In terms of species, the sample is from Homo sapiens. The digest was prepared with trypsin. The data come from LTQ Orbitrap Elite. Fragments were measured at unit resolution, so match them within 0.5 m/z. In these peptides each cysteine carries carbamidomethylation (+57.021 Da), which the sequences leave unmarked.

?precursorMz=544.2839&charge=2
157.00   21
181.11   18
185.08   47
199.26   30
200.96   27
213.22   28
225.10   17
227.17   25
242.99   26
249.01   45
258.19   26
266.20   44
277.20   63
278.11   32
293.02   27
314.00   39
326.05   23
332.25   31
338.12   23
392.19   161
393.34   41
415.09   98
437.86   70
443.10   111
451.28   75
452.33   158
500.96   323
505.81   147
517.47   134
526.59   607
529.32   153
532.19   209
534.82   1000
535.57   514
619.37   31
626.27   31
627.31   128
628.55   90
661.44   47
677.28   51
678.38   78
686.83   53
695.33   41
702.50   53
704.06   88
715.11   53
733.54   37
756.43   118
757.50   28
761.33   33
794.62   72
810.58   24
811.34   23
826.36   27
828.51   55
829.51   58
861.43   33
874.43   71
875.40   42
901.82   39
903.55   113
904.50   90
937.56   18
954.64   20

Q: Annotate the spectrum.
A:
157.00  a2
185.08  b2
266.20  y2
332.25  b3
443.10  b4-H2O
452.33  y7++
500.96  y8++
532.19  a5
534.82  precursor-H2O++
627.31  y5
756.43  y6
757.50  y6 M+1
903.55  y7
937.56  b8

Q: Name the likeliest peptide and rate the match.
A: SPFEVYVDK(+4)
Posterior probability: 99%

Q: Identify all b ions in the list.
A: b2, b3 and b8.

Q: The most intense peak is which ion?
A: Ion: precursor-H2O++. m/z: 534.82. Corresponds to the whole peptide after loss of water.

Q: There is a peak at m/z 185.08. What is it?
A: The ion observed at m/z 185.08 is b2. It represents the first 2 residues (SP), charge 1+.

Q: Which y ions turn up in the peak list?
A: y2, y5, y6, y7 and y8.